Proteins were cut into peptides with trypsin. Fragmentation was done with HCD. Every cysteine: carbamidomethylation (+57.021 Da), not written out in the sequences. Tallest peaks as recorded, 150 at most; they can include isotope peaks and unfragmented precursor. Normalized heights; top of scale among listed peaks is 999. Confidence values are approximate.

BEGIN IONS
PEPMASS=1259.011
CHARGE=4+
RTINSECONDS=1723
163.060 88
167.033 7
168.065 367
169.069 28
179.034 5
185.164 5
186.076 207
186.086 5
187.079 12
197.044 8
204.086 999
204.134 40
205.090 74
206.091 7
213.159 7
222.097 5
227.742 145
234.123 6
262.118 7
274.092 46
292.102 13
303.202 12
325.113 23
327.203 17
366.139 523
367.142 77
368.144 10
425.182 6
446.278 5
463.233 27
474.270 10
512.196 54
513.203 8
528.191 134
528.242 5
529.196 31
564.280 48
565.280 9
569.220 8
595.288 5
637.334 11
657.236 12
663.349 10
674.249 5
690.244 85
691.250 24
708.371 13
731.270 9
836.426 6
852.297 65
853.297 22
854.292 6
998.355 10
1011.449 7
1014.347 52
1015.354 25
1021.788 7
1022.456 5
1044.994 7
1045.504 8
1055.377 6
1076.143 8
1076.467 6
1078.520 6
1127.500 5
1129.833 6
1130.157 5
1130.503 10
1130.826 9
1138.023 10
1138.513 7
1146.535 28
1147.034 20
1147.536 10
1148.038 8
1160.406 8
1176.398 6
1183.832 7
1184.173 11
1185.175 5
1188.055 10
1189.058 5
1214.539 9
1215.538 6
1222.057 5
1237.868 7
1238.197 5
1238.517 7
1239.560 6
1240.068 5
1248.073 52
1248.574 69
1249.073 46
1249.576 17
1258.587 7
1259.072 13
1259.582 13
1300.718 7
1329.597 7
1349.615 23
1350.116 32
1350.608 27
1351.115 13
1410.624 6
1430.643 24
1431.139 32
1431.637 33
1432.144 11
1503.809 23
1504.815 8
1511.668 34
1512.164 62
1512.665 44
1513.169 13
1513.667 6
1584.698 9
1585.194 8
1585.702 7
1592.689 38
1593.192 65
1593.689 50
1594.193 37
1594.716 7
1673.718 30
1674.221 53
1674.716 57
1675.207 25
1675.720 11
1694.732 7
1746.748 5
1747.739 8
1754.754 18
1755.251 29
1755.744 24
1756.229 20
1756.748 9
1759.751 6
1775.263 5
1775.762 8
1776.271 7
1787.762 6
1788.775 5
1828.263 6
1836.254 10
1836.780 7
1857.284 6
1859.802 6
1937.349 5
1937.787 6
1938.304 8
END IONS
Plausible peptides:
#1 VINFYAGANQSM(+15.99)NVTCVGK with an N-glycan of about 2944 Da, composition not settled: 90%
Neutral mass: 5032.015 Da
Fragment ions:
204.134,y2
303.202,y3
463.233,y4
564.280,y5
327.203,b3
474.270,b4
637.334,b5
708.371,b6
446.278,a4
168.065,HexNAc-2H2O
186.076,HexNAc-H2O
204.086,HexNAc
274.092,NeuAc-H2O
292.102,NeuAc
366.139,HexHexNAc
512.196,HexHexNAcFuc
528.191,Hex2HexNAc
657.236,HexHexNAcNeuAc
1146.535,Y1 2+
1248.073,Y2 2+
186.086,internal AN
234.123,internal NF-CO
262.118,internal NF
425.182,internal NFY
169.069,HexNAc-2H2O isotope
187.079,HexNAc-H2O isotope
205.090,HexNAc isotope
206.091,HexNAc 2nd isotope
367.142,HexHexNAc isotope
368.144,HexHexNAc 2nd isotope
513.203,HexHexNAcFuc isotope
529.196,Hex2HexNAc isotope
565.280,y5 isotope
1147.034,Y1 2+ isotope
1147.536,Y1 2+ 2nd isotope
1148.038,Y1 2+ 3rd isotope
1248.574,Y2 2+ isotope
1249.073,Y2 2+ 2nd isotope
1249.576,Y2 2+ 3rd isotope